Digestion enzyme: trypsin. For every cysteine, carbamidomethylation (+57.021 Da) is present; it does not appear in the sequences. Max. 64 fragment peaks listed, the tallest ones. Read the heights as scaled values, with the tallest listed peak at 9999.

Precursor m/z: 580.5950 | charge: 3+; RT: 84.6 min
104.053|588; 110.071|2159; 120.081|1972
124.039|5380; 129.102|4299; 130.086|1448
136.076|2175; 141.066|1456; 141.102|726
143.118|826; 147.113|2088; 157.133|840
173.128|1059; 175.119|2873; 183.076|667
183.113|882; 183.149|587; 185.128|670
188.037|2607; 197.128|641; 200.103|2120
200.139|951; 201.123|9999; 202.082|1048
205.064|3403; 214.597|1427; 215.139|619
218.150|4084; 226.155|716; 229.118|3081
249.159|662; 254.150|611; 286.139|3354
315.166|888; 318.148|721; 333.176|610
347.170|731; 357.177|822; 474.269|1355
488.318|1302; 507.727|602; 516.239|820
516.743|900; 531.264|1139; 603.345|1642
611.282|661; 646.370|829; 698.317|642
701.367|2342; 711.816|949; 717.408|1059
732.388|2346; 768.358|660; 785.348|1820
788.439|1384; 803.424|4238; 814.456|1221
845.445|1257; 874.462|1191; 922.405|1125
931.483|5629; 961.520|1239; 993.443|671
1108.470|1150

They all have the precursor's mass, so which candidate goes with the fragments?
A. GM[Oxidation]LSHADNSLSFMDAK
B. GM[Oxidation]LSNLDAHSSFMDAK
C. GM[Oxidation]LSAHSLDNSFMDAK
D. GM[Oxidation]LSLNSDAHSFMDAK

B, peptide GM[Oxidation]LSNLDAHSSFMDAK. Looking at matched b and y ions, we get 9 for A, 13 for B, 9 for C and 10 for D.

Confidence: high
Ion assignments: [(147.113, "y1"), (218.150, "y2"), (333.176, "y3"), (611.282, "y5"), (698.317, "y6"), (785.348, "y7"), (922.405, "y8"), (993.443, "y9"), (1108.470, "y10"), (711.816, "y13^2"), (768.358, "y14^2"), (205.064, "b2"), (318.148, "b3"), (129.102, "y1-H2O"), (130.086, "y1-NH3"), (200.139, "y2-H2O"), (201.123, "y2-NH3"), (315.166, "y3-H2O"), (141.066, "b2-CH4SO"), (254.150, "b3-CH4SO"), (104.053, "immonium M"), (110.071, "immonium H"), (120.081, "immonium F")]